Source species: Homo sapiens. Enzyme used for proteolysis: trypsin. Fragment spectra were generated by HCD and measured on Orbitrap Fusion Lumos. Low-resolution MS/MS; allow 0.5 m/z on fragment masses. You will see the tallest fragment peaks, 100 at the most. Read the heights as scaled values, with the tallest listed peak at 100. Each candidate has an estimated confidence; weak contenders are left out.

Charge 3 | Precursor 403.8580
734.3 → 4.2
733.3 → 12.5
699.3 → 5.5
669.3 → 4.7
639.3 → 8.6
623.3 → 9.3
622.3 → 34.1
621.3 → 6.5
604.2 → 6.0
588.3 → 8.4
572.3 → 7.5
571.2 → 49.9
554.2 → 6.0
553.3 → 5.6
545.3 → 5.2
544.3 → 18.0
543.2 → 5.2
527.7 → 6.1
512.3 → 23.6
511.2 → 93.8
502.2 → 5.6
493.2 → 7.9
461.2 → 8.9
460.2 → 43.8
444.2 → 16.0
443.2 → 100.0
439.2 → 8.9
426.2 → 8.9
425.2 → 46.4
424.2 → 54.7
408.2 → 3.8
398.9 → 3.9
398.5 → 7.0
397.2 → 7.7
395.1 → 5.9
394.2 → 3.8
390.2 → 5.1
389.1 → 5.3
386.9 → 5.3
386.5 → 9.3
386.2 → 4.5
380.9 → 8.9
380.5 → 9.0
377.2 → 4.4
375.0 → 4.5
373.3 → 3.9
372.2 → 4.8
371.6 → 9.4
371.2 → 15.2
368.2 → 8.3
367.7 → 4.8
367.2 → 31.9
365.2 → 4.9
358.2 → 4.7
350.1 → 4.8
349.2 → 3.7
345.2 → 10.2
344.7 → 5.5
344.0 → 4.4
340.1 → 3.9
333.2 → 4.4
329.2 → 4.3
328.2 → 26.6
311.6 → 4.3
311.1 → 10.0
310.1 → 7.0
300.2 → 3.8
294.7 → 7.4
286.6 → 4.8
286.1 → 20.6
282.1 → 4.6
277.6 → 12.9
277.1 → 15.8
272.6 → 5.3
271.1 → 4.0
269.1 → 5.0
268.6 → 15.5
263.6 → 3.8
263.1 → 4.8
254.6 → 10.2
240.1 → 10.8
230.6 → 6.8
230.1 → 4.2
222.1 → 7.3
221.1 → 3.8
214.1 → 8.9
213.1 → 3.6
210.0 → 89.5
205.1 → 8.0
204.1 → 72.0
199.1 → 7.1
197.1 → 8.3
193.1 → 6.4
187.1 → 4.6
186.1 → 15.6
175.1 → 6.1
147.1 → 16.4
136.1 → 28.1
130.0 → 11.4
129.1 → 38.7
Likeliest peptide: GRGGDQQSGYGK
How sure: 99%
Chemical formula: C48H76N18O19; Mass error: -1.0 ppm; Explained intensity: 49%; Bond coverage: 10 of 11; Measured neutral mass: 1208.552 Da
Annotation: 129.1 -> y1-H2O, 136.1 -> Imm-Y, 147.1 -> y1, 186.1 -> a2 or y2-H2O, 197.1 -> b2-NH3, 204.1 -> y2, 214.1 -> b2, 271.1 -> b3, 277.1 -> b6-H2O++, 286.1 -> b6++, 310.1 -> b4-H2O, 311.1 -> b4-NH3 or y6-H2O++, 328.2 -> b4, 367.2 -> y3, 424.2 -> y4, 443.2 -> b5, 444.2 -> b5 isotope, 493.2 -> y5-H2O, 511.2 -> y5, 512.3 -> y5 isotope, 571.2 -> b6, 572.3 -> b6 isotope, 639.3 -> y6, 699.3 -> b7